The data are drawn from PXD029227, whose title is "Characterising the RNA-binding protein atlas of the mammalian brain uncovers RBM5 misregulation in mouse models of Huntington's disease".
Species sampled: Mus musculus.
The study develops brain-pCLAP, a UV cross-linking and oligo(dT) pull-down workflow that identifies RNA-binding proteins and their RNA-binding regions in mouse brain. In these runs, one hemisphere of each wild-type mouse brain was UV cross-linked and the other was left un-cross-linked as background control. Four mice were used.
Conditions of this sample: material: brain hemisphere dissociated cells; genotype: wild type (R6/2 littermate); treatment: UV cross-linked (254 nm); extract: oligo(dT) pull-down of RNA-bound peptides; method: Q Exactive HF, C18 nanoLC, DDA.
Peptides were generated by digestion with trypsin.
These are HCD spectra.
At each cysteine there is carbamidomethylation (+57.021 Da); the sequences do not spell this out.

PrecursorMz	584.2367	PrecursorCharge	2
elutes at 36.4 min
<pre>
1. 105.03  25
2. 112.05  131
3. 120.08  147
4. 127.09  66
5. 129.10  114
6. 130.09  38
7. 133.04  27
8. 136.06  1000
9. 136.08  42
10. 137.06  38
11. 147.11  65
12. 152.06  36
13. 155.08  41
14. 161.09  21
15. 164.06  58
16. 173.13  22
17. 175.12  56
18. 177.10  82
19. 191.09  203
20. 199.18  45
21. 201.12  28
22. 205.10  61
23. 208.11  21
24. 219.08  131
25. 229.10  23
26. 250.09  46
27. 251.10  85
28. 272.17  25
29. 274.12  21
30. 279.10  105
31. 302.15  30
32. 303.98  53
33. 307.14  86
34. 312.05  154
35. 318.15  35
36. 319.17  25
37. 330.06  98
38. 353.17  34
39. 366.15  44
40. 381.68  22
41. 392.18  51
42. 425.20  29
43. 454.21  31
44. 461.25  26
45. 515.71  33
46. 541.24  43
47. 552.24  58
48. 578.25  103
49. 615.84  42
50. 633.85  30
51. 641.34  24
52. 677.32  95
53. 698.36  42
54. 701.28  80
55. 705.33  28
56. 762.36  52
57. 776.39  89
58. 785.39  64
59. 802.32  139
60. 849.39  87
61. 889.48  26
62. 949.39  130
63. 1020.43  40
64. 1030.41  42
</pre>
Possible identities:
  M(ox)AFTCSFCK | secure, 99%
PTMs: oxidation on M1
Elemental formula: C49H74N12O15S3
Calculated mass: 1166.4559 Da
Error: +2.5 ppm
Residues whose order the peaks leave open: none
Assigned peaks: 147.11 [y1 +K], 307.14 [y2 +C], 454.21 [y3 +F], 541.24 [y4 +S], 701.28 [y5 +C], 802.32 [y6 +T], 949.39 [y7 +F], 1020.43 [y8 +A], 219.08 [b2 +M(ox)A], 366.15 [b3 +F], 129.10 [y1-H2O], 130.09 [y1-NH3], 155.08 [b2-CH4SO], 302.15 [b3-CH4SO], 191.09 [a2], 552.24 [precursor-CH4SO^2], 120.08 [imm. F], 133.04 [imm. C(cam)]